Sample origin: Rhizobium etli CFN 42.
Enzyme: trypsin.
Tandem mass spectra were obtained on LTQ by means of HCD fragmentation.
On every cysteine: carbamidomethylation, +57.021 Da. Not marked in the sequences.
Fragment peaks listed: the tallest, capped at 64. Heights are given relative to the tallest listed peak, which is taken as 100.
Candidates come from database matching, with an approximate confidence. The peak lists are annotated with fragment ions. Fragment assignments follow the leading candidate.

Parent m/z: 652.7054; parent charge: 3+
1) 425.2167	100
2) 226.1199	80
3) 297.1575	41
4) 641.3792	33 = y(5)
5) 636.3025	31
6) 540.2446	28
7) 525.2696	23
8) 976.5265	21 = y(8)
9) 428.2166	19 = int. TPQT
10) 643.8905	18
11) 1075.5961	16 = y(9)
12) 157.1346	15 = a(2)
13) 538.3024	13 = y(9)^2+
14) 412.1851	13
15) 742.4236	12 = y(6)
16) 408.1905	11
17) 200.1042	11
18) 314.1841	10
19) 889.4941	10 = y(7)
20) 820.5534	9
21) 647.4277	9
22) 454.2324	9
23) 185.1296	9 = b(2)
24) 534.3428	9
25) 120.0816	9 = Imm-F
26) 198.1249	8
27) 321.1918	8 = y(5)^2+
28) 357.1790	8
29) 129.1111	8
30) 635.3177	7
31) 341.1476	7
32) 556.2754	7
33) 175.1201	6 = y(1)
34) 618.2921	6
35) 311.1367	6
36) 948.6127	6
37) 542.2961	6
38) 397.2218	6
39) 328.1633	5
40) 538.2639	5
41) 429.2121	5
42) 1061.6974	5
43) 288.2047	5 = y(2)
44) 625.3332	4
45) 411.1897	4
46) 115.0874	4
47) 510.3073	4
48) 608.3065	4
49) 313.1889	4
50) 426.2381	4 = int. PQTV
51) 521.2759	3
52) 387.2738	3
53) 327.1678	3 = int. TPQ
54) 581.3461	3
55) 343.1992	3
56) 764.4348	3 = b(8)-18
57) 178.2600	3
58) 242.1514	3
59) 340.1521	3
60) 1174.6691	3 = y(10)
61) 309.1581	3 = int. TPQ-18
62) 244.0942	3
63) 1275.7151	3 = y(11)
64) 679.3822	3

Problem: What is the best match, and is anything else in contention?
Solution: AILGTPQTVVSFTPQQIR [firm, 99%]